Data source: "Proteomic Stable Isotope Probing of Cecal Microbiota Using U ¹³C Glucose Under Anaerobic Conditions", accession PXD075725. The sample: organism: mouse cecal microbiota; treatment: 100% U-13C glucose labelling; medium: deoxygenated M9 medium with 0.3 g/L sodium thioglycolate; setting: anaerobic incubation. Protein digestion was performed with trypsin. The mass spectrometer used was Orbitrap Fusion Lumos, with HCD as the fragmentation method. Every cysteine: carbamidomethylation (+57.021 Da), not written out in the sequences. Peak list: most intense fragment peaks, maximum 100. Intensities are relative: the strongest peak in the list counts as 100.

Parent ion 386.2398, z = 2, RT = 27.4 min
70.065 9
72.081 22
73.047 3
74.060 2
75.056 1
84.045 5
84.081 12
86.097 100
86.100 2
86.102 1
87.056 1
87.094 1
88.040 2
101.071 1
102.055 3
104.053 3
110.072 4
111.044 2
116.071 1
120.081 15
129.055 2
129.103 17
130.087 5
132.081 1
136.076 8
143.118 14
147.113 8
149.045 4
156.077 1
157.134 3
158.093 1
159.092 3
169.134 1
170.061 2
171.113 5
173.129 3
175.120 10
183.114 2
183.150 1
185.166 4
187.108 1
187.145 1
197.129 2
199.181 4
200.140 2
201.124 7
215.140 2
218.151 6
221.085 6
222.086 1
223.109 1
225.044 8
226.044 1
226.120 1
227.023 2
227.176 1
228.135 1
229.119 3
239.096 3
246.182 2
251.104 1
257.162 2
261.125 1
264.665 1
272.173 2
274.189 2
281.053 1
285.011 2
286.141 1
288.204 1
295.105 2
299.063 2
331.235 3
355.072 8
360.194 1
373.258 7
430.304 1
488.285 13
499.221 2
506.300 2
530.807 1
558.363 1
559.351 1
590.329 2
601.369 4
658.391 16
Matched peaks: 72.081 Imm-V; 86.097 Imm-L/I; 88.040 Imm-D; 143.118 a2; 158.093 y1-NH3; 171.113 b2; 175.120 y1; 201.124 internal ID-CO; 229.119 internal ID; 257.162 y2-NH3; 274.189 y2; 286.141 internal GID; 373.258 y3; 488.285 y4; 601.369 y5; 658.391 y6
Peptide: LGIDVVR
Certainty: very strong, 98%
Modifications: none
Molecular formula: C34H62N10O10
Calculated monoisotopic mass: 770.4650 Da
Precursor mass error: +0.0 ppm
Measured neutral mass: 770.465 Da
Stretches of unproven order: none